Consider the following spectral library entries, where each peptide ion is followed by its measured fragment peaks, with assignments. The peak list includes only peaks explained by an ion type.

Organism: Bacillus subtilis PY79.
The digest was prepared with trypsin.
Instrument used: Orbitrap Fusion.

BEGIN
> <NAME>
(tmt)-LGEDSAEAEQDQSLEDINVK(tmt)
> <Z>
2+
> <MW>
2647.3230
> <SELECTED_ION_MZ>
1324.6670
# m/e | I(rel) | assignment
173.129 | 27 | internal SL-CO
201.087 | 28 | internal AE
201.124 | 32 | internal SL
230.171 | 1000 | tag ion
244.094 | 36 | internal QD
315.260 | 244 | a1
343.255 | 244 | b1
372.154 | 29 | internal QDQ
376.277 | 598 | y1
400.277 | 102 | b2
445.193 | 24 | internal SLED
475.345 | 248 | y2
501.325 | 129 | a3
529.320 | 206 | b3
572.362 | 130 | y3-NH3
589.388 | 348 | y3
644.347 | 837 | b4
702.472 | 411 | y4
703.382 | 54 | a5
731.379 | 243 | b5
774.421 | 148 | a6
802.416 | 261 | b6
817.500 | 131 | y5
903.465 | 170 | a7
931.458 | 541 | b7
946.543 | 112 | y6
974.504 | 25 | a8
1002.494 | 242 | b8
1103.550 | 47 | a9
1131.538 | 260 | b9
1146.657 | 49 | y8
1231.600 | 27 | a10
1257.703 | 43 | y9-NH3
1259.587 | 31 | b10
1357.609 | 28 | b11-NH3
1374.621 | 160 | b11
END
Estimated confidence: 99%

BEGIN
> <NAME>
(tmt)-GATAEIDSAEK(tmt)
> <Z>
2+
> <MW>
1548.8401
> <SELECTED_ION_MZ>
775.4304
# m/e | I(rel) | assignment
230.171 | 1000 | tag ion
287.193 | 101 | b1
358.230 | 130 | b2
376.277 | 432 | y1
459.278 | 151 | b3
502.321 | 51 | a4
505.320 | 77 | y2
530.316 | 120 | b4
576.357 | 56 | y3
631.364 | 110 | a5
659.359 | 303 | b5
663.390 | 233 | y4
772.442 | 72 | b6
778.417 | 91 | y5
887.470 | 297 | b7
891.502 | 55 | y6
974.504 | 79 | b8
1045.537 | 57 | b9
1174.581 | 47 | b10
END
Estimated confidence: 99%

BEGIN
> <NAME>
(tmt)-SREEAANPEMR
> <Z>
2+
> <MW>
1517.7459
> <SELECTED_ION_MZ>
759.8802
# m/e | I(rel) | assignment
158.093 | 50 | y1-NH3
175.119 | 255 | y1
199.108 | 34 | internal PE-CO
227.103 | 101 | internal PE
230.171 | 113 | tag ion
289.133 | 72 | y2-NH3
306.160 | 516 | y2
358.143 | 30 | internal PEM
473.304 | 49 | b2
485.745 | 42 | b7-NH3 2+
515.230 | 131 | y4-NH3
532.257 | 114 | y4
585.321 | 40 | b3-NH3
607.307 | 221 | b9 2+
629.274 | 58 | y5-NH3
672.825 | 42 | b10 2+
703.397 | 53 | a4
714.365 | 87 | b4-NH3
717.339 | 35 | y6
731.392 | 69 | b4
750.878 | 154 | precursor-H2O 2+
751.370 | 1000 | precursor-NH3 2+
785.402 | 84 | b5-NH3
788.375 | 149 | y7
802.428 | 31 | b5
845.470 | 60 | a6
856.440 | 111 | b6-NH3
873.465 | 81 | b6
917.418 | 78 | y8
959.516 | 69 | a7
970.483 | 228 | b7-NH3
987.510 | 618 | b7
1028.454 | 48 | y9-H2O
1046.460 | 124 | y9
1084.562 | 117 | b8
1185.609 | 312 | a9
1196.576 | 75 | b9-NH3
1213.606 | 340 | b9
END
Estimated confidence: 99%

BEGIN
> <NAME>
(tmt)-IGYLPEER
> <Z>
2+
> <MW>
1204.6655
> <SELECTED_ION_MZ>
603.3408
# m/e | I(rel) | assignment
102.055 | 81 | imm E
136.076 | 306 | imm Y
158.093 | 76 | y1-NH3
175.119 | 408 | y1
230.171 | 1000 | tag ion
287.136 | 48 | y2-NH3
304.162 | 341 | y2
315.260 | 131 | a1
343.255 | 112 | b1
356.146 | 52 | internal PEE
400.276 | 146 | b2
513.231 | 209 | y4-NH3
530.258 | 114 | y4
535.345 | 148 | a3
563.340 | 453 | b3
648.430 | 133 | a4
676.424 | 416 | b4
863.427 | 306 | y7
874.524 | 66 | a6
902.520 | 131 | b6
END
Estimated confidence: 99%